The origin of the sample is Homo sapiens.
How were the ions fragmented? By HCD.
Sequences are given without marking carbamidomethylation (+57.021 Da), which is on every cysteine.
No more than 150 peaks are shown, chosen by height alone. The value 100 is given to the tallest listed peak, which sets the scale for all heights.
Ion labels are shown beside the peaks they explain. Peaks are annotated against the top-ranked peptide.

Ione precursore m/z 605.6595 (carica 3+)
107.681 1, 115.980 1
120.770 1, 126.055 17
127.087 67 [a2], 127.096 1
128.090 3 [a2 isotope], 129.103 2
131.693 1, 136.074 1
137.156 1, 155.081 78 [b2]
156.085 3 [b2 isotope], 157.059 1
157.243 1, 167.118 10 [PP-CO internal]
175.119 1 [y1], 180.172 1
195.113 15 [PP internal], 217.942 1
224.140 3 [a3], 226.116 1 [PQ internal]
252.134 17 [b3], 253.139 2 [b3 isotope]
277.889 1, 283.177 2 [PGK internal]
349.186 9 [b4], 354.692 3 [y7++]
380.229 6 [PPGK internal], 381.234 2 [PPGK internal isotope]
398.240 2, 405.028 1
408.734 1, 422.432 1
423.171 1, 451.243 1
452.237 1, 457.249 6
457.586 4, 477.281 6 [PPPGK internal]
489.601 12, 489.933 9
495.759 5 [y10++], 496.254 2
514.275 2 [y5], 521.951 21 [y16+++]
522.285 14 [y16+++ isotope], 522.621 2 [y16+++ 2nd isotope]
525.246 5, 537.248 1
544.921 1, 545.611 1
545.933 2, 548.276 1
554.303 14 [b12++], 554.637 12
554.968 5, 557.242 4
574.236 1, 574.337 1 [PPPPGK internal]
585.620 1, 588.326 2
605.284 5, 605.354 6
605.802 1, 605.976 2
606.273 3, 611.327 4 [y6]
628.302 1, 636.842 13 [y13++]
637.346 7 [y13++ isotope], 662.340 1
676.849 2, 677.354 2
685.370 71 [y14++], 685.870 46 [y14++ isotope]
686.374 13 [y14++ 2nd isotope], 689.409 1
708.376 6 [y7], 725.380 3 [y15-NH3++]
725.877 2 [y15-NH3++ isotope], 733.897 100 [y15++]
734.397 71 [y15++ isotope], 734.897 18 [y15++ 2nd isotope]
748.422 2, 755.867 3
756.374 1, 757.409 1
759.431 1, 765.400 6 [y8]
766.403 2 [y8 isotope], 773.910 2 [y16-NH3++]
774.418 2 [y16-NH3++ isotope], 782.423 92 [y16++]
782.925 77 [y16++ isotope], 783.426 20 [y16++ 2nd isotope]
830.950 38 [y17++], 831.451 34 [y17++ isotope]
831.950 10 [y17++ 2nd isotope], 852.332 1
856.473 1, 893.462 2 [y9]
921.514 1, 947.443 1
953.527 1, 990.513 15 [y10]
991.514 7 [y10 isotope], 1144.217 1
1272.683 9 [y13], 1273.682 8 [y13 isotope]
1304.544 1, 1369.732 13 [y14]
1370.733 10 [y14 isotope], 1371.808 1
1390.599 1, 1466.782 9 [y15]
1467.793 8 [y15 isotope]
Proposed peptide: GPPPPPPGKPQGPPPQGGR
Assignment confidence: 99%
Modifications: none
Calculated monoisotopic mass: 1813.9588 Da
Precursor error: -1.1 ppm
Bonds covered: 12 of 18
Observed mass: 1813.957 Da
Residues the ladder does not order: G1-P2, P7-K9, P15-G18